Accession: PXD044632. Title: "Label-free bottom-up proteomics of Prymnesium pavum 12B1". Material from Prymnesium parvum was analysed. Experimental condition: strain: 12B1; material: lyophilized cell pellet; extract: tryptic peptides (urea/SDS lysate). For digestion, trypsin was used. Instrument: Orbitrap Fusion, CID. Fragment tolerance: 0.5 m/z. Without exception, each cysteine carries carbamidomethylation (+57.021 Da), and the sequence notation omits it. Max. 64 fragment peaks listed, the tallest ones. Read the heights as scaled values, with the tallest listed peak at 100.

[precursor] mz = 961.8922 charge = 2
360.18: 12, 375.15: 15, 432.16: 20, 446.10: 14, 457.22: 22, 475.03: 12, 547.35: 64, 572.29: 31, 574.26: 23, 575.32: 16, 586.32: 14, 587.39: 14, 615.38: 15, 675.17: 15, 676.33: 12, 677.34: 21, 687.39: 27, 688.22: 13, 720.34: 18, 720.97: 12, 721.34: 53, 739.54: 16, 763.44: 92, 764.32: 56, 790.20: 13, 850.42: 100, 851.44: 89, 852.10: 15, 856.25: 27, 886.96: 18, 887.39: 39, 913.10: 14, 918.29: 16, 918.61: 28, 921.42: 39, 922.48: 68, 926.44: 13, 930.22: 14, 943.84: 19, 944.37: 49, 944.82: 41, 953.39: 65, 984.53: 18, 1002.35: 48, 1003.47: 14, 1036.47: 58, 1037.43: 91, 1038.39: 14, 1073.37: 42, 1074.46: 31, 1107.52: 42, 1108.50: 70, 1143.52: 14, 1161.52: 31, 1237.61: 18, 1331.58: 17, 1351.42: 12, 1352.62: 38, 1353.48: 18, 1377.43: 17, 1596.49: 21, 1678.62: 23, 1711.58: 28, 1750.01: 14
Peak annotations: y3+ +WAR 432.16, y4+ +D 547.35, y5+ +E 676.33, y6+ +S 763.44, y7+ +S 850.42, y8+ +A 921.42, y9+ +D 1036.47, y10+ +A 1107.52, b4+ 457.22, b5+ +D 572.29, b6+ +D 687.39, b8+ +EA 887.39, b9+ +D 1002.35, b10+ +A 1073.37, p-H2O++ 953.39, b6+ M+1 688.22, y6+ M+1 764.32, b9+ M+1 1003.47, b10+ M+1 1074.46
Proposed sequence: LVDEDDEADASSEDWAR
Probability: 0.99
Runners-up: nothing close
Modified residues: none; Calculated mass: 1921.7814 Da; Mass error: -6.0 ppm; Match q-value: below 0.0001; Protein match: PX domain-containing protein (AB1Y20_023357, A0AB34JDM4); Protein positions: 336-352